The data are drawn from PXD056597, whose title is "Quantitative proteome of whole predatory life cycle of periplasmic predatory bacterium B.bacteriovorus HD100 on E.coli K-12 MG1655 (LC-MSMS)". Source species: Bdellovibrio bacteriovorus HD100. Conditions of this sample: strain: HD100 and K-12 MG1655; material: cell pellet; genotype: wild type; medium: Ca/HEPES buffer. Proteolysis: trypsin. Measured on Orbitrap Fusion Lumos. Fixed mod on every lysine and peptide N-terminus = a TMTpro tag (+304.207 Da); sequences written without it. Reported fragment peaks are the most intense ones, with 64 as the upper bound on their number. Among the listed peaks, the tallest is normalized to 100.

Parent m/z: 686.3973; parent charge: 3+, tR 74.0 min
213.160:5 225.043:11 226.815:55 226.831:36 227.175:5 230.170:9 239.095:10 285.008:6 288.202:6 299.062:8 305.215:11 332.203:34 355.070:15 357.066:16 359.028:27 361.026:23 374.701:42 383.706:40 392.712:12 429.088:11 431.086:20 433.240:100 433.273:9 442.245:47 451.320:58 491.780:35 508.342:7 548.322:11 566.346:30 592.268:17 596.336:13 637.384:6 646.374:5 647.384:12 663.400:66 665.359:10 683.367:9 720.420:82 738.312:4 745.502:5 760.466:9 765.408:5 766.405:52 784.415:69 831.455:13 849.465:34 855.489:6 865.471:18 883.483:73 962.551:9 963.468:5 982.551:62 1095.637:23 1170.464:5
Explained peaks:
451.320,y(1) +K
566.346,y(2) +D
663.400,y(3) +P
332.203,y(3) 2+
720.420,y(4) +G
849.465,y(5) +E
962.551,y(6) +I
637.384,y(9) 2+ +VVL
433.273,b(2) +AG
596.336,b(3) +Y
683.367,b(4) +S
784.415,b(5) +T
883.483,b(6) +V
982.551,b(7) +V
1095.637,b(8) +L
646.374,y(3)-NH3
831.455,y(5)-H2O
665.359,b(4)-H2O
766.405,b(5)-H2O
865.471,b(6)-H2O
855.489,a(6)
213.160,internal-VL
227.175,internal-LI
305.215,whole tag
Candidate sequences:
- AGYSTVVLIEGPDK (very high)
Modifications: only the fixed ones
Molecular formula: C81[13C]14H155N17[15N]4O28
Theoretical neutral mass: 2056.1702 Da
Cleavages seen: 12 of 13
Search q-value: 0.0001
Protein's organism: Bdellovibrio bacteriovorus
Residues the ladder does not order: A1-G2